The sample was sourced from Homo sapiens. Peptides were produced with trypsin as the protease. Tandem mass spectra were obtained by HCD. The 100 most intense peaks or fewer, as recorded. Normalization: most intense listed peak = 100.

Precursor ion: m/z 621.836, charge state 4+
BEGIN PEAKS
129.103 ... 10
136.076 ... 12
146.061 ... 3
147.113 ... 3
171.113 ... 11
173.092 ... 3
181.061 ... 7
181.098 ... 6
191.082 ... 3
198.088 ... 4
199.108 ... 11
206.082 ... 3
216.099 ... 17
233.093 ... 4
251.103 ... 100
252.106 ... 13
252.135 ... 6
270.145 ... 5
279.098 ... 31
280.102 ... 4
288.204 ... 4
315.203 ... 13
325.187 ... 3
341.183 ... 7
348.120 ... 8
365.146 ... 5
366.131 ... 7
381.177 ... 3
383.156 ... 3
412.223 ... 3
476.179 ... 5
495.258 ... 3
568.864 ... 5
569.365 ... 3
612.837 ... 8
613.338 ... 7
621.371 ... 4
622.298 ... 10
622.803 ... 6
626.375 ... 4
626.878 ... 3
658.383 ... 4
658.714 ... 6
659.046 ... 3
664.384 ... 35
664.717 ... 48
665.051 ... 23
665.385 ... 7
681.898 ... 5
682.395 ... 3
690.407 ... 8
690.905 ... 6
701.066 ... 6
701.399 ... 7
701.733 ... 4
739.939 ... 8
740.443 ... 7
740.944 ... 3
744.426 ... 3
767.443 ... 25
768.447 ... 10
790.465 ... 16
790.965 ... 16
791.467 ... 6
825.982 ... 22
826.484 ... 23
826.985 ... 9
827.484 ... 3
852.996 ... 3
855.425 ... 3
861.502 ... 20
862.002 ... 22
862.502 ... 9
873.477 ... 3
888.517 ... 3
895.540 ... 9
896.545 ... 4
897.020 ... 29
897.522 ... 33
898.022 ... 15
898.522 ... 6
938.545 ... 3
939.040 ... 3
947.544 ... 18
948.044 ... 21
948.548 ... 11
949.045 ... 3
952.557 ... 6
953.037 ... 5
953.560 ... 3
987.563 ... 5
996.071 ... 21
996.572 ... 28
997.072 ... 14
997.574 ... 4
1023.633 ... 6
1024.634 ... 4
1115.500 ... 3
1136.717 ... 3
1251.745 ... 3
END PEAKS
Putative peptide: DYSQPTAAATVQDIKKPVQQPAK, near certain, 99%
PTMs: none
Calculated monoisotopic mass: 2483.3020 Da
Bonds covered: 17 of 22
From protein: Lysosome-associated membrane glycoprotein 3 (LAMP3, Q9UQV4)
Protein positions: 35-57
Protein's organism: Homo sapiens
Observed mass: 2483.315 Da
Order not fixed by the main ion series: D1-Y2, P17-Q20, P21-A22
Peak identities:
147.11 → y1
315.20 → y3
767.44 → y7
895.54 → y8
1023.63 → y9
1136.72 → y10
568.86 → y10^2+
1251.75 → y11
626.38 → y11^2+
690.41 → y12^2+
739.94 → y13^2+
790.47 → y14^2+
825.98 → y15^2+
861.50 → y16^2+
897.02 → y17^2+
947.54 → y18^2+
996.07 → y19^2+
664.38 → y19^3+
279.10 → b2
366.13 → b3
129.10 → y1-18
681.90 → y12-17^2+
853.00 → y16-17^2+
938.55 → y18-18^2+
987.56 → y19-17^2+
348.12 → b3-18
476.18 → b4-18
251.10 → a2
171.11 → int PT-28
173.09 → int TA
181.10 → int PT-18
198.09 → int SQ-18
199.11 → int PT
216.10 → int SQ
252.14 → int PTA-18
270.15 → int PTA
325.19 → int PVQ
341.18 → int PTAA
412.22 → int PTAAA
136.08 → immonium Y
252.11 → a2 isotope
280.10 → b2 isotope
569.37 → y10^2+ isotope
626.88 → y11^2+ isotope
664.72 → y19^3+ isotope
665.05 → y19^3+ 2nd isotope
665.39 → y19^3+ 3rd isotope
682.40 → y12-17^2+ isotope
690.91 → y12^2+ isotope
740.44 → y13^2+ isotope
740.94 → y13^2+ 2nd isotope
768.45 → y7 isotope
790.97 → y14^2+ isotope
791.47 → y14^2+ 2nd isotope
826.48 → y15^2+ isotope
826.99 → y15^2+ 2nd isotope
827.48 → y15^2+ 3rd isotope
862.00 → y16^2+ isotope
862.50 → y16^2+ 2nd isotope
896.55 → y8 isotope
897.52 → y17^2+ isotope
898.02 → y17^2+ 2nd isotope
898.52 → y17^2+ 3rd isotope
939.04 → y18-18^2+ isotope
948.04 → y18^2+ isotope
948.55 → y18^2+ 2nd isotope
949.05 → y18^2+ 3rd isotope
996.57 → y19^2+ isotope
997.07 → y19^2+ 2nd isotope
997.57 → y19^2+ 3rd isotope
1024.63 → y9 isotope